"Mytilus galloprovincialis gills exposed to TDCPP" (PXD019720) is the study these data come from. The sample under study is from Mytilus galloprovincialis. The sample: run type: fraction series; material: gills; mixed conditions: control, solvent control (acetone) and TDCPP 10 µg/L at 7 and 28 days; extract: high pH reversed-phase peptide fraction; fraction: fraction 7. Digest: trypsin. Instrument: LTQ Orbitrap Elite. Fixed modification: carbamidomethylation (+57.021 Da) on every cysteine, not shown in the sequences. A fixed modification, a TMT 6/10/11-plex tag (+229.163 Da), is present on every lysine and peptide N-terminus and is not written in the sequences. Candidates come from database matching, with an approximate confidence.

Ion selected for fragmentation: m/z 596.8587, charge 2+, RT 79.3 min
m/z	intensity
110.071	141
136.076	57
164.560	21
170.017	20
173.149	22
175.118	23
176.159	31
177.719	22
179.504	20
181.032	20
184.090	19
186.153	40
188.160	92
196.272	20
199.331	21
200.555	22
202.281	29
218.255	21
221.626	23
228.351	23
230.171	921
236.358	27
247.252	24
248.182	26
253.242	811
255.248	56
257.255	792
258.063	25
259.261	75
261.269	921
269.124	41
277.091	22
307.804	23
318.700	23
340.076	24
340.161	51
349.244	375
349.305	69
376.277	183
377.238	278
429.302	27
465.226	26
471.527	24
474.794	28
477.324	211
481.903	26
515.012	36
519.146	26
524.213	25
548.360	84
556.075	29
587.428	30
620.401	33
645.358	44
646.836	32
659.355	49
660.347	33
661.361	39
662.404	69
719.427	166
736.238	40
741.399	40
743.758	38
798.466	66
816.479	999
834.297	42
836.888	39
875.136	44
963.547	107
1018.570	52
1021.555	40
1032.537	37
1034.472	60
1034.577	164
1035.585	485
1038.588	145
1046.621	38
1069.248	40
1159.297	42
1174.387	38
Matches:
1. FPGNATK 99%
Modifications: only the fixed ones | Chemical formula: C49[13C]8H91N11[15N]2O14 | Calculated mass: 1191.7018 Da | Precursor error: +0.9 ppm | Backbone bonds with an ion: 6 of 6 | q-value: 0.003
What each peak is:
| m/z | ion |
|---|---|
| 816.479 | y6 |
| 230.171 | whole tag |
| 349.244 | a1 |
| 377.238 | b1 |
| 477.324 | y2 |
| 376.277 | y1 |
| 719.427 | y5 |
| 548.360 | y3 |
| 662.404 | y4 |
| 798.466 | y6-18 |
| 340.161 | int(PGNA) |
| 645.358 | b4 |
| 269.124 | int(PGN) |